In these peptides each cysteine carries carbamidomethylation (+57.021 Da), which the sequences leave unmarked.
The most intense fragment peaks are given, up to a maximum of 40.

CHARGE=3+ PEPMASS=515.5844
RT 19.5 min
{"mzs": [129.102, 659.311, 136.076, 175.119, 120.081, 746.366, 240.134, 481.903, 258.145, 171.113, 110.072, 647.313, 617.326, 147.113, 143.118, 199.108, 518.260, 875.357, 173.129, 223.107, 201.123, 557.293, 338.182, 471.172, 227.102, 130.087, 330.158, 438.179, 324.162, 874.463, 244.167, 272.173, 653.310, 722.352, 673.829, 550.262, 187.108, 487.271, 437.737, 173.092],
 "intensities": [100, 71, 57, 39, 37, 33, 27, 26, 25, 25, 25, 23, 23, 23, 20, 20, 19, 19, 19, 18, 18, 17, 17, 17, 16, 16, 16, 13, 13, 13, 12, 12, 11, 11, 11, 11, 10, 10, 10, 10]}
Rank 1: TPEEDVKEVEVDR
Estimated confidence: confident, 99%
Other candidates: none
PTMs: none
Calculated monoisotopic mass: 1543.7366 Da
Precursor error: -3.4 ppm
Protein: Collagen alpha-1(XII) chain (COL12A1, Q99715)
Residues: 1602-1614
Neutral mass: 1543.731 Da
Order not shown by the fragments: E3-D5, E10-D12
Assignments:
a2 171.113
y1 175.119
b2 199.108
y7^2 437.737
internal PEED 471.172
y12^3 481.903
y8^2 487.271
y4 518.260
y5 617.326
y11^2 673.829
y12^2 722.352
y6 746.366
y7 874.463

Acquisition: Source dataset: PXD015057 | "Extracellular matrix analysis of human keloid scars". Organism: Homo sapiens. Recorded for this sample: material: dermis (de-epithelialized skin); extract: 0.5 M sodium chloride (loosely bound ECM fraction). Digestion enzyme: trypsin. Tandem mass spectra were obtained on Q Exactive.